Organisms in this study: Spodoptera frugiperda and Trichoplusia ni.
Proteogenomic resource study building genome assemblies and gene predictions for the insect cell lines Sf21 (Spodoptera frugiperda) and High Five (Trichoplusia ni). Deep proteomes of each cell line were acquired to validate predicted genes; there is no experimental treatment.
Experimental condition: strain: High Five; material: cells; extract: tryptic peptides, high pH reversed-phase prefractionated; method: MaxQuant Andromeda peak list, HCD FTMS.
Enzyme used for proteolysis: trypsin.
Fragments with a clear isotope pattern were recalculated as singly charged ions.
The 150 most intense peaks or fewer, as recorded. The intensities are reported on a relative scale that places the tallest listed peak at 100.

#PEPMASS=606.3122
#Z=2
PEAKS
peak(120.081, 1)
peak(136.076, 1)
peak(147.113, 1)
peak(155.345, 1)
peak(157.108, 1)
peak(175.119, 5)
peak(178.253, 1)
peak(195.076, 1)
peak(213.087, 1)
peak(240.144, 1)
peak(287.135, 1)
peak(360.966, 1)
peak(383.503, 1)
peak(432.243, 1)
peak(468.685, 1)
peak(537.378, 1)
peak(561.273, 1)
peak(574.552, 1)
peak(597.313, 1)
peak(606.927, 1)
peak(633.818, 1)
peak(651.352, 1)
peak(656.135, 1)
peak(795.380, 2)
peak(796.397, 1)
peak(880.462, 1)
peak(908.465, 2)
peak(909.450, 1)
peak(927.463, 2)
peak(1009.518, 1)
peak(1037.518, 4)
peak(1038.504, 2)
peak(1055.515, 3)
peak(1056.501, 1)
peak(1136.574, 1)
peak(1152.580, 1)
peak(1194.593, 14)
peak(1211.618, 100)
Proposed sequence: RQFESFLER
Estimated confidence: 90%
Formula: C54H82N16O16
Precursor error: +0.3 ppm
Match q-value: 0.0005
Order taken from the database: S5-F6
What each peak is: 175.12 y(1); 651.35 y(5); 927.46 y(7); 1055.52 y(8); 432.24 b(3); 561.27 b(4); 795.38 b(6); 908.47 b(7); 1037.52 b(8); 157.11 y(1)-H2O; 287.14 y(2)-NH3; 909.45 y(7)-H2O; 1038.50 y(8)-NH3; 1009.52 a(8); 597.31 precursor-H2O^2+; 1211.62 precursor; 120.08 imm. F